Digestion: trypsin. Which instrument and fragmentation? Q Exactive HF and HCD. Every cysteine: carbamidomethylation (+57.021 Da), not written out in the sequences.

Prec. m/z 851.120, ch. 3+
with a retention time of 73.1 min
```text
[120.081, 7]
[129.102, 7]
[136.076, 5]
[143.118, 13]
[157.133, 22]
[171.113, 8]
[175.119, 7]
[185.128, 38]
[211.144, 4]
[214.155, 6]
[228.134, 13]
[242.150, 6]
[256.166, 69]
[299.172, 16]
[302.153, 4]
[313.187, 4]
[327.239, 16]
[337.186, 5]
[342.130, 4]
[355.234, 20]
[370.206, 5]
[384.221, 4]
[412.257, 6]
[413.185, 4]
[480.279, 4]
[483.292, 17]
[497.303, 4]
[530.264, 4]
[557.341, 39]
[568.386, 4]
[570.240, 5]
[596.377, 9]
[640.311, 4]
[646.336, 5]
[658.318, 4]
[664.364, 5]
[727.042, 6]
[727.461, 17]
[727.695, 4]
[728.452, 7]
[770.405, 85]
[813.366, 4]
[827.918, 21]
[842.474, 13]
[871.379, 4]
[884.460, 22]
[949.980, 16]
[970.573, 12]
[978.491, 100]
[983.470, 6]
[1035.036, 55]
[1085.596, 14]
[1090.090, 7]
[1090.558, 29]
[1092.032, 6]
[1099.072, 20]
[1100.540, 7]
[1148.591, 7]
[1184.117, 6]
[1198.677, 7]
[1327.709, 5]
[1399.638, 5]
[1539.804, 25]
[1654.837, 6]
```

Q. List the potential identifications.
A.
1. ALAVQLGMLDPDEIDKDGIPLTAR (99%)

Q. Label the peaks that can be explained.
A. [(143.118, "internal AV-CO"), (157.133, "a2+"), (171.113, "internal AV"), (175.119, "y1+"), (185.128, "b2+"), (211.144, "internal IP"), (214.155, "internal QL-CO"), (228.134, "internal VQ"), (242.150, "internal QL"), (256.166, "b3+"), (299.172, "internal AVQ"), (302.153, "internal LGM"), (327.239, "a4+"), (342.130, "internal PDE"), (355.234, "b4+"), (412.257, "internal LAVQ"), (483.292, "b5+"), (557.341, "y5+"), (568.386, "a6+"), (570.240, "internal PDEID"), (596.377, "b6+"), (664.364, "y12++"), (770.405, "y14++"), (827.918, "y15++"), (842.474, "y8+"), (884.460, "y16++"), (949.980, "y17++"), (970.573, "y9+"), (978.491, "y18++"), (1035.036, "y19++"), (1085.596, "y10+"), (1090.558, "y20-NH3++"), (1099.072, "y20++"), (1148.591, "y21++"), (1184.117, "y22++"), (1198.677, "y11+"), (1539.804, "y14+"), (1654.837, "y15+")]